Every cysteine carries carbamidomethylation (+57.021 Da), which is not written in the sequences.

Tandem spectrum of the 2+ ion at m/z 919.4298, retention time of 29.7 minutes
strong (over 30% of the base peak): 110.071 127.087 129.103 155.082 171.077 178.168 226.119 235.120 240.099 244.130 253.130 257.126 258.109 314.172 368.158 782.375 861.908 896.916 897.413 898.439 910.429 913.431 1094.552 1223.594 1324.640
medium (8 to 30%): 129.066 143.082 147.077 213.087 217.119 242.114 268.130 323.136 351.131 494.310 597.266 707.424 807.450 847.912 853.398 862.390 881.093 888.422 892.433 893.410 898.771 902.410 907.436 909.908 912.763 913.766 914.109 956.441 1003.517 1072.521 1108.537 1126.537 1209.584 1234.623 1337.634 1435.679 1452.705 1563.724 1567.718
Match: EQQQTEDELQDKIHP
Confidence: near certain, 99%
Modified residues: none | Share of listed intensity explained: 37% | Bond coverage: 8 of 14 | From protein: Beta-casein (CSN2, P02666) | Taxon: Bos taurus | Order not fixed by the main ion series: E1-Q2, D7-D11, K12-I13
Assignments: 110.071 = H immonium | 235.120 = y2-H2O | 240.099 = b2-H2O | 253.130 = y2 | 258.109 = b2 | 368.158 = b3-H2O | 494.310 = y4 | 597.266 = b5-H2O | 782.375 = y13-NH3^2 | 853.398 = b14-NH3^2 | 861.908 = b14^2 | 910.429 = parent-H2O^2 | 1094.552 = y9 | 1223.594 = y10 | 1324.640 = y11 | 1435.679 = y12-NH3 | 1452.705 = y12 | 1563.724 = y13-NH3 | 1567.718 = b13-H2O

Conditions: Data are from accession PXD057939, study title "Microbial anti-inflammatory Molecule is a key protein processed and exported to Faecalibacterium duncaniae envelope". Sample species: Faecalibacterium duncaniae. Recorded for this sample: strain: A2-165; medium: BHIS-GAC (brain heart infusion, yeast extract, glucose, acetate, cysteine); material: culture supernatant; extract: Oasis HLB solid-phase extraction, 10 kDa filtrate (peptides); time: 25 h (late stationary phase). These are peptides measured without any protease digest. Fragmentation was carried out by HCD, with Orbitrap Fusion Lumos as the instrument.